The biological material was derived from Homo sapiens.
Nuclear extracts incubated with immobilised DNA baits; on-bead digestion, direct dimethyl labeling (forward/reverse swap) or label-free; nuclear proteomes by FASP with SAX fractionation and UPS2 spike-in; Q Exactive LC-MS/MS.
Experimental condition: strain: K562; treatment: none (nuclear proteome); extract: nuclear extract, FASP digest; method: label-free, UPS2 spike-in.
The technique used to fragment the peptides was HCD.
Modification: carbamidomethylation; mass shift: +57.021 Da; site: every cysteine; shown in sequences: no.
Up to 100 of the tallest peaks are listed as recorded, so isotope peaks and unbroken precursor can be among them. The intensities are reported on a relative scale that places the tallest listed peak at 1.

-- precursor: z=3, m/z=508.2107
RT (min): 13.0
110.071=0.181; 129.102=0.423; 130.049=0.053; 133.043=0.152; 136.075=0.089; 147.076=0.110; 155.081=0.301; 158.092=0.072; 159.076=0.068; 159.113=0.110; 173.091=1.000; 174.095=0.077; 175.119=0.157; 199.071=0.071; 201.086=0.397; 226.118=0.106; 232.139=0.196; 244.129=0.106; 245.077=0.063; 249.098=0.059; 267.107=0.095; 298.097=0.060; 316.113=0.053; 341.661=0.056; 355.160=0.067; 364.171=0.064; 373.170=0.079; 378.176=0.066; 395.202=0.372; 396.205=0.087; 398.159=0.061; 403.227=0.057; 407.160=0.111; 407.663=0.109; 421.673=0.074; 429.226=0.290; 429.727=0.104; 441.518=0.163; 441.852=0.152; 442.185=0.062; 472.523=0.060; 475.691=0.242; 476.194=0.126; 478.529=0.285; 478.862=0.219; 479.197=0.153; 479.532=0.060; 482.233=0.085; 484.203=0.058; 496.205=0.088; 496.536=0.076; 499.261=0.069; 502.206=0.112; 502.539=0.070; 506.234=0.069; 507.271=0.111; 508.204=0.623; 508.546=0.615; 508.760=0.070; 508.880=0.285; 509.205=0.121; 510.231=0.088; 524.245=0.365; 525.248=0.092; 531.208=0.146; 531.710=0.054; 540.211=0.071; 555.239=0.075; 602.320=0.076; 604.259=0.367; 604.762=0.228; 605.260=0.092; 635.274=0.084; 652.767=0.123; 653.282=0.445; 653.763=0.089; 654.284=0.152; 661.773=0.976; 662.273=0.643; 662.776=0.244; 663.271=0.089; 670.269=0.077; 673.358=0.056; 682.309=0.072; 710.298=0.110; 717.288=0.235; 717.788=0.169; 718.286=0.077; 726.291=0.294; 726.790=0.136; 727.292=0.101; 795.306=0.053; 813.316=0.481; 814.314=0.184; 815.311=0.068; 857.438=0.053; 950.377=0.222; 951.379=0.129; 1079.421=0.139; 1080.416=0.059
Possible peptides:
1. AEDKEHCEEYGR [99%]
Elemental formula: C61H91N19O25S
Calculated mass: 1521.6154 Da
From protein: RNA-splicing ligase RtcB homolog (RTCB, Q9Y3I0)
Position in protein: 187-198
Taxon: Homo sapiens
Precursor neutral mass: 1521.610 Da
Order not fixed by the main ion series: none
Peak labels: 110.071 imm. H, 133.043 imm. C(cam), 136.075 imm. Y, 158.092 y1-NH3+, 173.091 a2+, 174.095 a2+ isotope, 175.119 y1+, 201.086 b2+, 232.139 y2+, 244.129 internal-DK, 245.077 internal-ED, 249.098 internal-EH-H2O, 267.107 internal-EH, 298.097 b3-H2O+, 316.113 b3+, 355.160 internal-EDK-H2O, 373.170 internal-EDK, 378.176 y3-NH3+, 395.202 y3+, 396.205 y3+ isotope, 398.159 y6-H2O++, 407.160 y6++, 407.663 y6++ isotope, 441.518 y10+++, 441.852 y10+++ isotope, 442.185 y10+++ 2nd isotope, 475.691 y7++, 476.194 y7++ isotope, 502.206 prec-H2O+++, 502.539 prec-H2O+++ isotope, 506.234 y4-H2O+, 510.231 internal-DKEH, 524.245 y4+, 525.248 y4+ isotope, 531.208 y8-H2O++, 531.710 y8-H2O++ isotope, 540.211 y8++, 555.239 b5-H2O+, 604.259 y9++, 604.762 y9++ isotope, 605.260 y9++ 2nd isotope, 635.274 y5-H2O+, 652.767 y10-H2O++, 653.282 y5+, 654.284 y5+ isotope, 661.773 y10++, 662.273 y10++ isotope, 662.776 y10++ 2nd isotope, 682.309 a6+, 710.298 b6+, 717.288 y11-H2O++, 717.788 y11-H2O++ isotope, 718.286 y11-H2O++ 2nd isotope, 726.291 y11++, 726.790 y11++ isotope, 727.292 y11++ 2nd isotope, 795.306 y6-H2O+, 813.316 y6+, 814.314 y6+ isotope, 815.311 y6+ 2nd isotope, 950.377 y7+, 951.379 y7+ isotope, 1079.421 y8+, 1080.416 y8+ isotope